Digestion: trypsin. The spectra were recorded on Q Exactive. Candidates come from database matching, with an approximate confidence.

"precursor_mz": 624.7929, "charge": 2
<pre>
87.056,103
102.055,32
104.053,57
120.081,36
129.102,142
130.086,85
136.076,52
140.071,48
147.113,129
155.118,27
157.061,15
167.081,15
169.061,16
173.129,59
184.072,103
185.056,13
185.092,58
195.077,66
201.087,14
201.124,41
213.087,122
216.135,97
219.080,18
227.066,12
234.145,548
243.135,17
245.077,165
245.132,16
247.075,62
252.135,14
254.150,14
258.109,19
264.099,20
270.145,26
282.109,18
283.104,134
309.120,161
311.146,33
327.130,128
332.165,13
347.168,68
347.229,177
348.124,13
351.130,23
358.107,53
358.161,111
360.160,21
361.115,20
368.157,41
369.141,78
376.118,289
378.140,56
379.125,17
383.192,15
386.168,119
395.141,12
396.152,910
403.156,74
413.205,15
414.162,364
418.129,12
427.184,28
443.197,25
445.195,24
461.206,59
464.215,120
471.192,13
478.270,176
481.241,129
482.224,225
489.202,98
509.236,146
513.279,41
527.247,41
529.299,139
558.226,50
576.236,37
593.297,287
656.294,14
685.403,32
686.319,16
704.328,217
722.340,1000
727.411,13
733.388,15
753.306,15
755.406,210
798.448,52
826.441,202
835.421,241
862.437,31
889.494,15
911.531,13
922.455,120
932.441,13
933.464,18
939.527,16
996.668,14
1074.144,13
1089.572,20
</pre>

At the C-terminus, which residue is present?
K, lysine.

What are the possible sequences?
(-17.03)-QTNSIEDMISK (0.99)

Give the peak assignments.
{"147.113": "y(1)", "234.145": "y(2)", "347.229": "y(3)", "478.270": "y(4)", "593.297": "y(5)", "722.340": "y(6)", "835.421": "y(7)", "922.455": "y(8)", "213.087": "b(2)", "327.130": "b(3)", "414.162": "b(4)", "527.247": "b(5)", "656.294": "b(6)", "129.102": "y(1)-H2O", "130.086": "y(1)-NH3", "216.135": "y(2)-H2O", "704.328": "y(6)-H2O", "195.077": "b(2)-H2O", "309.120": "b(3)-H2O", "396.152": "b(4)-H2O", "509.236": "b(5)-H2O", "753.306": "b(7)-H2O", "185.092": "a(2)", "386.168": "a(4)", "173.129": "int SI-CO", "201.124": "int SI", "219.080": "int DM-CO", "227.066": "int ED-H2O", "243.135": "int IE", "245.077": "int ED", "245.132": "int MI", "247.075": "int DM", "332.165": "int MIS", "358.107": "int EDM-H2O", "358.161": "int IED", "360.160": "int DMI", "376.118": "int EDM", "445.195": "int SIED", "489.202": "int IEDM", "87.056": "N immonium", "102.055": "E immonium", "104.053": "M immonium"}
Likely co-fragmented peptide: RLENLEAIAEGFPGVEK [z=3] - b(4) 513.279, y(5) 529.299, y(7) 733.388, b(6) 755.406, b(7) 826.441, y(8) 862.437, y(9) 933.464, b(8) 939.527